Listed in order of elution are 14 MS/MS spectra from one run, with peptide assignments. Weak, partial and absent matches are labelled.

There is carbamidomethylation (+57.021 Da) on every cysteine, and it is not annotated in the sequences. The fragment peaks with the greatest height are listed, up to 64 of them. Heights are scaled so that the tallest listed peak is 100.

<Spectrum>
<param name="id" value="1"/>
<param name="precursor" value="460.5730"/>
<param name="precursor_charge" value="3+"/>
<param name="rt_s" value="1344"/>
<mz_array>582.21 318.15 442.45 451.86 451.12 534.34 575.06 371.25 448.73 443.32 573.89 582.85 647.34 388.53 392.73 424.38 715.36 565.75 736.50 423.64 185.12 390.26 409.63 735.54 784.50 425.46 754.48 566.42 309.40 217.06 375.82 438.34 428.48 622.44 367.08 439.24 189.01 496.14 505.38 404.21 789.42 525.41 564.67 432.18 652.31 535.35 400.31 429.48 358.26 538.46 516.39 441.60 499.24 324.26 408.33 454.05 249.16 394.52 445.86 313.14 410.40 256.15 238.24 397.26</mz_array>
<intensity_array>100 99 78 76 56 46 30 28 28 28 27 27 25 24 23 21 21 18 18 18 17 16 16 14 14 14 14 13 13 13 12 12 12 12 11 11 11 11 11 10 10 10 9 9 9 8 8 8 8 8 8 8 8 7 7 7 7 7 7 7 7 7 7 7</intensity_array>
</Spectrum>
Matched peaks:
582.21	y9²⁺
451.86	y7-H2O²⁺
534.34	y4
371.25	y3
647.34	y5
392.73	y6²⁺
715.36	b6-H2O
423.64	b7²⁺
185.12	y1
784.50	y6
217.06	b2
505.38	b8²⁺
525.41	y8²⁺
535.35	y4 M+1
324.26	y5²⁺
313.14	b3-H2O
Best match: SENEK[Label:13C(6)15N(2)]HLYVSR[Label:13C(6)15N(4)] - 0.99
Formula: C46[13C]12H92N12[15N]6O20 | Calculated mass: 1378.6960 Da | Backbone bonds with an ion: 7 of 10

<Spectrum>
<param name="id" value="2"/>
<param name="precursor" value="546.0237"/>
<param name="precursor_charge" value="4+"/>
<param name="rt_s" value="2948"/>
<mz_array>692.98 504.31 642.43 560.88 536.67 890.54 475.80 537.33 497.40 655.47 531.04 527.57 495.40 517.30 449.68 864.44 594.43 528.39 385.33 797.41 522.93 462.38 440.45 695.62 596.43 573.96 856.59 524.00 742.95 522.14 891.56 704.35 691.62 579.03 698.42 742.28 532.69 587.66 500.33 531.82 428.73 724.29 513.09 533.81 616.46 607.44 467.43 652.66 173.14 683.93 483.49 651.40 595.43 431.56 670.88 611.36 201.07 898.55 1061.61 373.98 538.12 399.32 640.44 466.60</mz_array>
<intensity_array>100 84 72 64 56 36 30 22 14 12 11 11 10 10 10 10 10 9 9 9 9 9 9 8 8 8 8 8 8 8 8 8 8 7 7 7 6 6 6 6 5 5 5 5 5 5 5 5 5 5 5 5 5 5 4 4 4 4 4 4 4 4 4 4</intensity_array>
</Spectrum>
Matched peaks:
692.98	y13²⁺
504.31	y10²⁺
642.43	y12²⁺
560.88	y11²⁺
475.80	y9²⁺
537.33	y4-NH3
531.04	b10²⁺
495.40	y14³⁺ or y10-H2O²⁺
449.68	b9²⁺
594.43	y5-NH3
797.41	b8
462.38	y13³⁺
698.42	b7
616.46	b12²⁺
595.43	y5-NH3 M+1
611.36	y5
898.55	b9
1061.61	b10
Best match: AK[Label:13C(6)15N(2)]DGASCVTYIGPNGAGHYVK[Label:13C(6)15N(2)] - 0.90
Formula: C82[13C]12H145N23[15N]4O30S | Calculated mass: 2180.0655 Da | Backbone bonds with an ion: 7 of 20

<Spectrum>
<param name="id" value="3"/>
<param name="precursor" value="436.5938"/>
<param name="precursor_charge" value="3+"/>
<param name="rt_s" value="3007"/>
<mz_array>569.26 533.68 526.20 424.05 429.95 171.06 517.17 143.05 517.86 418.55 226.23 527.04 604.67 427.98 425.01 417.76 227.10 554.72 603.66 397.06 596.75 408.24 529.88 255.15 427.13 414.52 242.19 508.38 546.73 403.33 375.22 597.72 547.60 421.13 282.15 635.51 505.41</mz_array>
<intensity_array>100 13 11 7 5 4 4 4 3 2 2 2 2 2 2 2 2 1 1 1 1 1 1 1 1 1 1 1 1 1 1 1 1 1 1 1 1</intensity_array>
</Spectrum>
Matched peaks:
569.26	y11²⁺
533.68	y10²⁺
171.06	b2
143.05	a2
Best match: GLAGAYSANVLK[Label:13C(6)15N(2)]K[Label:13C(6)15N(2)] - 0.50 / anything else - 0.50

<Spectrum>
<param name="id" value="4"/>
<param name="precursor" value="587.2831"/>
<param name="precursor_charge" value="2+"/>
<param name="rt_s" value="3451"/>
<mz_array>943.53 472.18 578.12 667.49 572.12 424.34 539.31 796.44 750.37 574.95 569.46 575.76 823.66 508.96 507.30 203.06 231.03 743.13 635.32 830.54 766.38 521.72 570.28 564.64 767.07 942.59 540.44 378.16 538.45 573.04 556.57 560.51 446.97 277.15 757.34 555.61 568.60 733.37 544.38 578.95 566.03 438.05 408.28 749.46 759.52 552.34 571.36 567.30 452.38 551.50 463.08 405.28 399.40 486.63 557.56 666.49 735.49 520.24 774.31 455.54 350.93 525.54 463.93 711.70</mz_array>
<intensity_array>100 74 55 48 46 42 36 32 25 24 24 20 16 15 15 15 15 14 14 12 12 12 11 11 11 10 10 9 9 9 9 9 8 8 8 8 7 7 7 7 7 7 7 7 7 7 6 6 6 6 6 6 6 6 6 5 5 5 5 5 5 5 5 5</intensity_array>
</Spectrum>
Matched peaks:
943.53	y8
472.18	y8²⁺
578.12	p-H2O²⁺
667.49	y6
424.34	y4
539.31	y5
796.44	y7
750.37	b6
507.30	b4
203.06	a2
231.03	b2
635.32	b5
540.44	y5 M+1
378.16	b3
733.37	b6-NH3
Best match: MVFEQDPAAR[Label:13C(6)15N(4)] - 0.99
Formula: C44[13C]6H78N10[15N]4O16S | Calculated mass: 1172.5524 Da | Backbone bonds with an ion: 5 of 9

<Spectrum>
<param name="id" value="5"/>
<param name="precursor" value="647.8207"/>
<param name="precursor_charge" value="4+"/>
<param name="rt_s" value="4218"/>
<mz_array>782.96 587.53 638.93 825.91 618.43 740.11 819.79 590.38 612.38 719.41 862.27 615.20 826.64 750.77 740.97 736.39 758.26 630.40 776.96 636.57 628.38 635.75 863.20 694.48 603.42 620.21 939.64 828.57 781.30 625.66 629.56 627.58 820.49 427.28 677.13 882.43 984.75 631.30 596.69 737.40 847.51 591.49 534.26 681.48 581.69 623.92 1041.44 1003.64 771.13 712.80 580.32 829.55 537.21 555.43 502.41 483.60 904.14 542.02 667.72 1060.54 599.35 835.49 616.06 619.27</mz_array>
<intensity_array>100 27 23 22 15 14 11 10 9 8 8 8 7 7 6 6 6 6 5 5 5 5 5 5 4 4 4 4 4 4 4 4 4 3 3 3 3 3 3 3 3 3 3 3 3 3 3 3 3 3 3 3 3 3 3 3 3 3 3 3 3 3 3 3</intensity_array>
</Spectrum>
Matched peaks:
782.96	y20³⁺
825.91	y21³⁺
618.43	y15³⁺
740.11	y18³⁺
736.39	b7
828.57	y7
737.40	b7 M+1
681.48	y6
829.55	y7 M+1
Best match: LEGAHLDYEK[Label:13C(6)15N(2)]ENSEHFNVEIAK[Label:13C(6)15N(2)] - 0.99
Formula: C101[13C]12H170N26[15N]4O39 | Calculated mass: 2587.2525 Da | Backbone bonds with an ion: 6 of 21

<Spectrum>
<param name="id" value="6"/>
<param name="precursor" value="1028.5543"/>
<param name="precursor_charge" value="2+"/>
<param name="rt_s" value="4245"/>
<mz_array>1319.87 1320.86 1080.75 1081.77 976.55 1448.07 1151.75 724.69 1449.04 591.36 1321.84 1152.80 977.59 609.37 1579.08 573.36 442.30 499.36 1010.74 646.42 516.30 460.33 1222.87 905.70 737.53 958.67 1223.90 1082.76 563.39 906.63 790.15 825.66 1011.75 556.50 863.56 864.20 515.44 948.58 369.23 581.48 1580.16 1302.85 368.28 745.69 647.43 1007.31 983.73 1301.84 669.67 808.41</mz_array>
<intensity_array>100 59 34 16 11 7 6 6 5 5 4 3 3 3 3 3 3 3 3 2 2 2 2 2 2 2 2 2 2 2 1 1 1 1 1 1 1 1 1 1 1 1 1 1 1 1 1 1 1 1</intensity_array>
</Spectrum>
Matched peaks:
1319.87	y15
1320.86	y15 M+1
1080.75	y12
1081.77	y12 M+1
976.55	b10
1448.07	y16
1151.75	y13
724.69	y16²⁺
1449.04	y16 M+1
591.36	b6-H2O
1152.80	y13 M+1
977.59	b10 M+1
609.37	b6
1579.08	y17
460.33	b5-H2O
1222.87	y14
905.70	b9
737.53	b7
1223.90	y14 M+1
906.63	b9 M+1
825.66	y9
556.50	y6
1580.16	y17 M+1
Best match: SGSVFMKPAAPGTGVIAGGPVR - 0.99
Formula: C91H150N26O26S | Calculated mass: 2055.0935 Da | Backbone bonds with an ion: 8 of 21

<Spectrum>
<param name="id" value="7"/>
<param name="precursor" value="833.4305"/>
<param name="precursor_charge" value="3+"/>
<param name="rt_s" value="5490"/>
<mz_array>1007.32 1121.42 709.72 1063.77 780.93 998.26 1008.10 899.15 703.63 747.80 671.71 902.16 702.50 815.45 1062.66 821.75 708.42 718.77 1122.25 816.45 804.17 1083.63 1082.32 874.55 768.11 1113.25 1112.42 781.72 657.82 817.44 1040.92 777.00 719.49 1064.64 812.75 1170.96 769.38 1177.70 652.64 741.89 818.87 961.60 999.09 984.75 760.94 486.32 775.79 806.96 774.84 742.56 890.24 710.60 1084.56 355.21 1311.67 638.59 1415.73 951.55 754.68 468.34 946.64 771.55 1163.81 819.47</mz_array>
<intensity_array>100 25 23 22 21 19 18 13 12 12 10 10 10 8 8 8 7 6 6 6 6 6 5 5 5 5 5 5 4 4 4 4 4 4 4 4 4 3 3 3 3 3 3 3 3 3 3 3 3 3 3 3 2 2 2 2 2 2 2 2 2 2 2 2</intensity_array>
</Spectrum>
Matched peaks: -
Best match: no reliable match

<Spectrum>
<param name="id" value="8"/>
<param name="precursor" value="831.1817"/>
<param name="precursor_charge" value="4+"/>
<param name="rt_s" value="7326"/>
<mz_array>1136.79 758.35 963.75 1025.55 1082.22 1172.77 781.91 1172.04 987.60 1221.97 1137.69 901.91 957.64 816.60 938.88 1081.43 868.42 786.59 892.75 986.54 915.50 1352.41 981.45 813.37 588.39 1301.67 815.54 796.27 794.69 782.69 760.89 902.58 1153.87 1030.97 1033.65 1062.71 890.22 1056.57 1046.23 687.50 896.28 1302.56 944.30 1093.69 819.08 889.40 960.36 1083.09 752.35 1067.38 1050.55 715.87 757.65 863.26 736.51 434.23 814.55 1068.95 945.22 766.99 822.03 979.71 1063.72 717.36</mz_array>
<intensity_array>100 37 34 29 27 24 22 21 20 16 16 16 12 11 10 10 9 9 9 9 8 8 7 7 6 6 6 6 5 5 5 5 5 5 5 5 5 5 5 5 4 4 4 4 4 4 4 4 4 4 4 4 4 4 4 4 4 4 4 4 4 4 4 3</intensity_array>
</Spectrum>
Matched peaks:
1136.79	y20²⁺
758.35	y20³⁺
963.75	y26³⁺
1025.55	y28³⁺
781.91	y21³⁺
1172.04	y21²⁺
987.60	y27³⁺
1221.97	y22²⁺
901.91	y24³⁺
868.42	y8 or y23³⁺
786.59	y14²⁺
892.75	y16²⁺
1352.41	y24²⁺
1301.67	y23²⁺
1050.55	b10
736.51	y7-NH3
434.23	b4
Best match: FTNAGQTCVAPDYILVHESVK[Label:13C(6)15N(2)]DDLITALSK[Label:13C(6)15N(2)] - 0.90
Formula: C134[13C]12H233N33[15N]4O48S | Calculated mass: 3320.6933 Da | Backbone bonds with an ion: 10 of 29

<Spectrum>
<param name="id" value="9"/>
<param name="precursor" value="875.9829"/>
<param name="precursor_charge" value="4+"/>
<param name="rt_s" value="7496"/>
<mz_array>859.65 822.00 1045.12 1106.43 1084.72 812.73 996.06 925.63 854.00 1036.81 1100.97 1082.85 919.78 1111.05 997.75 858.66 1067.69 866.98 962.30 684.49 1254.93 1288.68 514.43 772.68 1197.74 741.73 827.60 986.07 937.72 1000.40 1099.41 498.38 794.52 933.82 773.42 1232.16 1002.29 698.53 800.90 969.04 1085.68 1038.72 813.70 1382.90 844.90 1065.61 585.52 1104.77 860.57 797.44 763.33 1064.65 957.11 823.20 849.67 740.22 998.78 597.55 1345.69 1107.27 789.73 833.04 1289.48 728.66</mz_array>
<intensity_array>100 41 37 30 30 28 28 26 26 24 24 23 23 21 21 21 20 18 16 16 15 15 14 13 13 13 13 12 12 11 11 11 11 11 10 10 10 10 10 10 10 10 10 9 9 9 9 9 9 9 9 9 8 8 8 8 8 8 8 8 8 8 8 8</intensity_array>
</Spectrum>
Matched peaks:
859.65	b24³⁺
822.00	b23³⁺
1045.12	b29³⁺
1106.43	b31³⁺
925.63	y8
1036.81	b20²⁺
684.49	y6
1288.68	b24²⁺
498.38	y4
794.52	y7-H2O or b7-NH3
1232.16	b23²⁺
1038.72	y9
585.52	b5
597.55	y5
Best match: TSTER[Label:13C(6)15N(4)]PEVLDK[Label:13C(6)15N(2)]GTVIVGGITYNNLIQSVELAR[Label:13C(6)15N(4)] - 0.99
Formula: C133[13C]18H254N32[15N]10O51 | Calculated mass: 3499.8880 Da | Backbone bonds with an ion: 9 of 31

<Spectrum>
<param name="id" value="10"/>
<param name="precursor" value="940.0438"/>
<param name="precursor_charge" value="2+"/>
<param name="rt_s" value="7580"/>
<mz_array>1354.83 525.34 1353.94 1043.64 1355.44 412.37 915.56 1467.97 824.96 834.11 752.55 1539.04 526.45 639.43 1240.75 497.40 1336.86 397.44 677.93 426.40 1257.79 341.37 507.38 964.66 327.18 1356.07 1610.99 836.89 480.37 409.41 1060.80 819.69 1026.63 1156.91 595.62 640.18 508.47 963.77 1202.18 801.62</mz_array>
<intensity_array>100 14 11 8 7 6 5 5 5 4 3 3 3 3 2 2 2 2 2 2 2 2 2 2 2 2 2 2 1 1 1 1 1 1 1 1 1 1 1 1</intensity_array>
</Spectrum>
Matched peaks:
1354.83	y12
525.34	b5
1353.94	b12
1043.64	y9
412.37	b4
915.56	y8
1467.97	y13
824.96	y15-H2O²⁺
834.11	y15²⁺
752.55	y7
1539.04	y14
639.43	y6
497.40	a5
397.44	y4
677.93	y12²⁺
507.38	b5-H2O
964.66	b9
1610.99	b14
Best match: IVQALPTIQYIIEQGGK[Label:13C(6)15N(2)] - 0.99
Formula: C80[13C]6H143N19[15N]2O25 | Calculated mass: 1878.0706 Da | Backbone bonds with an ion: 11 of 16

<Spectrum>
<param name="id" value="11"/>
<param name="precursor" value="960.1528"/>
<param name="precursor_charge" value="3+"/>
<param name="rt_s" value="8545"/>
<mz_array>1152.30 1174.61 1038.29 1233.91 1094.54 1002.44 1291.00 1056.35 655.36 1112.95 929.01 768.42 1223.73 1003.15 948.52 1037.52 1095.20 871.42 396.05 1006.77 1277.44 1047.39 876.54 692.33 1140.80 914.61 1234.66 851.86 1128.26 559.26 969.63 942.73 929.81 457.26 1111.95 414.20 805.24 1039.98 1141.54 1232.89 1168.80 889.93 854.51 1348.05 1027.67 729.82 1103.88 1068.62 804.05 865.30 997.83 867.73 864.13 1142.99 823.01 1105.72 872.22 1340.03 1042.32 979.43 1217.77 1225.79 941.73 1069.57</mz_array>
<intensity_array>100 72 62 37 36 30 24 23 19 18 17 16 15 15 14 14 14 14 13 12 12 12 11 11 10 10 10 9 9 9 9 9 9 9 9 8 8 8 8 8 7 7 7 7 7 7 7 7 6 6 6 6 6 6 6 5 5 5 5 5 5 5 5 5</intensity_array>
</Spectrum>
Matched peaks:
1233.91	b22²⁺
1291.00	b23²⁺
1056.35	b19²⁺
655.36	y5
1112.95	b20²⁺
768.42	y6
1223.73	y21-H2O²⁺
1006.77	b18²⁺
1232.89	y21²⁺
804.05	b15-H2O²⁺
979.43	y8-NH3
Best match: IGMISEIVHLEETATEEEVLNELNR[Label:13C(6)15N(4)] - 0.45 / anything else - 0.55

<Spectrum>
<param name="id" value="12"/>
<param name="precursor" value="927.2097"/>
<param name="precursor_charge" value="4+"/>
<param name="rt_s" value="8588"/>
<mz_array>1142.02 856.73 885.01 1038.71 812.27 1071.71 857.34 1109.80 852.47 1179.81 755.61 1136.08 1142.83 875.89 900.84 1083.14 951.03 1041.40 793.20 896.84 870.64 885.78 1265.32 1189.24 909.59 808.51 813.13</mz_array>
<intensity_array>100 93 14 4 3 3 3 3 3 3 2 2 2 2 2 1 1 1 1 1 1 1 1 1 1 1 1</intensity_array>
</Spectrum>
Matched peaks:
1142.02	y29³⁺
856.73	b8
812.27	y14²⁺
755.61	y13²⁺
Best match: GLIPNVDFYSASVYHCMEIPHDLFTPIFAVSR[Label:13C(6)15N(4)] - 0.60 / anything else - 0.40

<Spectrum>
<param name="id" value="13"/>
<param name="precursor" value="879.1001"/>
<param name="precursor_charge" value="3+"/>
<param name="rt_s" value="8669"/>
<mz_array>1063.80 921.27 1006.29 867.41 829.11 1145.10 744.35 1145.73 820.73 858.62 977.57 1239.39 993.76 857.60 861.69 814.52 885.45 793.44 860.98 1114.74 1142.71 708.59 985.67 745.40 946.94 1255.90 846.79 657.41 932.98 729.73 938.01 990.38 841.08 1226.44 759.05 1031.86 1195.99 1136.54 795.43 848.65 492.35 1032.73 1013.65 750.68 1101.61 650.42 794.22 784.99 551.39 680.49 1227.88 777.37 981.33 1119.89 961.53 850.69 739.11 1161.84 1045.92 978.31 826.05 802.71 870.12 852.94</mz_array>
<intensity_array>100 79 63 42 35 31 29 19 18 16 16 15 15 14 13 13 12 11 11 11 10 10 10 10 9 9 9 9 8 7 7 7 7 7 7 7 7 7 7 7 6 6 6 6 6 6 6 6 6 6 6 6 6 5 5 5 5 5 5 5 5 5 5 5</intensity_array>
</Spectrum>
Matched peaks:
1063.80	y20²⁺
921.27	y17²⁺
1006.29	y19²⁺
829.11	y15²⁺
1145.10	y21²⁺
977.57	y18²⁺
1239.39	y23²⁺
885.45	y16²⁺
793.44	y14²⁺
1142.71	y10
795.43	b8
1013.65	y9
551.39	y5
680.49	y6
777.37	b8-H2O
961.53	b10-H2O
Best match: GTSTYDGLALAQAMIEYVAETSHAK[Label:13C(6)15N(2)] - 0.99
Formula: C108[13C]6H179N27[15N]2O40S | Calculated mass: 2634.2727 Da | Backbone bonds with an ion: 13 of 24

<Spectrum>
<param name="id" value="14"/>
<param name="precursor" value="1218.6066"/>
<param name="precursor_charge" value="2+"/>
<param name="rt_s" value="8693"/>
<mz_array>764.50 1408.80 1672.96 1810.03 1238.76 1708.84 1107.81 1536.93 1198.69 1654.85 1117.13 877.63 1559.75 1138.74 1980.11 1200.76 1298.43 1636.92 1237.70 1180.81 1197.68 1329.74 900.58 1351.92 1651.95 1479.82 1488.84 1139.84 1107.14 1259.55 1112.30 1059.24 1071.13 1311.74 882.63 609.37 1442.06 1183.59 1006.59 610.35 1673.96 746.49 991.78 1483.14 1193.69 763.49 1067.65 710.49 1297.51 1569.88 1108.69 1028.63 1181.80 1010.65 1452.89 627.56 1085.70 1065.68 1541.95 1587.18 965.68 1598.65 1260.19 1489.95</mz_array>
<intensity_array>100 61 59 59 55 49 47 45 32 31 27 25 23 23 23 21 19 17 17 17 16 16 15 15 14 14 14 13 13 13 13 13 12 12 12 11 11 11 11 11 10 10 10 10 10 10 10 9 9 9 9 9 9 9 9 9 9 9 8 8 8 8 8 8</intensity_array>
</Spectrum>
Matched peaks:
764.50	y6
1408.80	y12
1672.96	b19
1810.03	y17
1238.76	y10
1708.84	y16
1107.81	y9
1536.93	y14
1198.69	b15
1654.85	b19-H2O
877.63	y7
1559.75	b18
1980.11	y19
1329.74	b16
900.58	b11
1351.92	y11
1651.95	y15
1479.82	y13
1112.30	y22²⁺
1311.74	b16-H2O
882.63	b11-H2O
609.37	b8-H2O
1006.59	y8
1673.96	b19 M+1
746.49	y6-H2O
1067.65	b14-H2O
710.49	b9-H2O
1108.69	y9 M+1
1028.63	b13
1010.65	b13-H2O
627.56	b8
1085.70	b14
Best match: GGVGADGITGDGAGIMTEIPFAFFK[Label:13C(6)15N(2)] - 0.99
Formula: C104[13C]6H166N24[15N]2O34S | Calculated mass: 2435.1922 Da | Backbone bonds with an ion: 14 of 24

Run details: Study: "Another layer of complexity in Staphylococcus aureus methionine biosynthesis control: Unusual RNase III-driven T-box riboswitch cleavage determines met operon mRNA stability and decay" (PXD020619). Sample source (organism): Staphylococcus aureus subsp. aureus str. Newman. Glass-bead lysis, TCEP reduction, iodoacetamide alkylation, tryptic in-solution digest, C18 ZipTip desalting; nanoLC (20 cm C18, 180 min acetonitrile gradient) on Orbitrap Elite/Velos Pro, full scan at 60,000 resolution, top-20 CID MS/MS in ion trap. Protease used: trypsin. Ions fragmented via CID. The fragment scans are low resolution (about ±0.5 m/z).